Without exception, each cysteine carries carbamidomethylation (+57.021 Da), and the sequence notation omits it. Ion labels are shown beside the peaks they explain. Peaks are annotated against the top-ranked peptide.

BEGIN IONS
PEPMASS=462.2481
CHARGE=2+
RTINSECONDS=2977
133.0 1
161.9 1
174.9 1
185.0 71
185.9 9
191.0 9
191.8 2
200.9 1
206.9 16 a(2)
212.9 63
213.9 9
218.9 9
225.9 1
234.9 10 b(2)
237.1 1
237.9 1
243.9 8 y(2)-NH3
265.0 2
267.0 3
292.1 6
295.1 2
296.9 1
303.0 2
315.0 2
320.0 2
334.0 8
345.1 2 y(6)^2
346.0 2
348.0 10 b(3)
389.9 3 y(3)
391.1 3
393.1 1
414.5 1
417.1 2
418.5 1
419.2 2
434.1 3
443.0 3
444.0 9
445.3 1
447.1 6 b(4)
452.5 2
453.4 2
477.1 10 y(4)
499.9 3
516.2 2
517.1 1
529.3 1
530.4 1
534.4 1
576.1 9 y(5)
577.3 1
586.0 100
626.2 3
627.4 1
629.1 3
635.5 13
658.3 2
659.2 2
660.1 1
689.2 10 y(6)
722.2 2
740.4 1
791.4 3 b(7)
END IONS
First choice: SFLVSEKN
ID confidence: 99%
Also possible: none
Mods: none
Chemical formula: C41H66N10O14
Theoretical neutral mass: 922.4760 Da
Matched intensity: 19%
Cleavages seen: 5 of 7
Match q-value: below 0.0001
Source protein: FAD:protein FMN transferase (apbE, P0AB86)
Residues: 344-351

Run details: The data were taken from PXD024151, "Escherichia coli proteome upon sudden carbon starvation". The sample was taken from Escherichia coli. Recorded for this sample: material: cells. Enzyme: trypsin. Instrument used: LTQ Orbitrap Elite. Fragmentation used: CID. MS2 resolution: low (0.5 m/z tolerance).